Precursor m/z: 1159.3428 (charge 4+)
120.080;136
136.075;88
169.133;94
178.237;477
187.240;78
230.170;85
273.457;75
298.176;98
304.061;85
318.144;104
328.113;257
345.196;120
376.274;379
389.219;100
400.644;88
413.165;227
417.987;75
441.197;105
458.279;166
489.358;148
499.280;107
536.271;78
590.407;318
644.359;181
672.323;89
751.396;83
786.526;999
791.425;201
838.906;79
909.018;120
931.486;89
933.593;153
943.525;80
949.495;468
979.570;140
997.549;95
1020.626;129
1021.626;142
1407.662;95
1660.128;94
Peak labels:
m/z 376.274: y1
m/z 489.358: y2
m/z 590.407: y3
m/z 786.526: y5
m/z 933.593: y6
m/z 1020.626: y7
m/z 345.196: b1
m/z 458.279: b2
m/z 644.359: b3
m/z 791.425: b4
m/z 949.495: b6
m/z 931.486: b6-H2O
m/z 298.176: internal-PVT
m/z 318.144: internal-VSM
m/z 328.113: internal-PDD
m/z 413.165: internal-PEGE
m/z 441.197: internal-PDDL
m/z 120.080: immonium F
m/z 136.075: immonium Y
m/z 230.170: cleaved tag
m/z 1021.626: y7 13C
Candidates:
- (+229.16)-DIWFGTPEGEFVSMGIISDGNPYGVPDDLLYSFPVTIK(+229.16): 0.90
Calculated monoisotopic mass: 4633.3384 Da
Precursor error: +0.8 ppm
Matched intensity: 68%
Bonds covered: 11 of 37
Species: Felis catus
Precursor neutral mass: 4633.342 Da

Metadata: The sample comes from Felis catus. The sample: material: kidney cortex. Protease for the digest: trypsin. MS instrument: Orbitrap Fusion Lumos.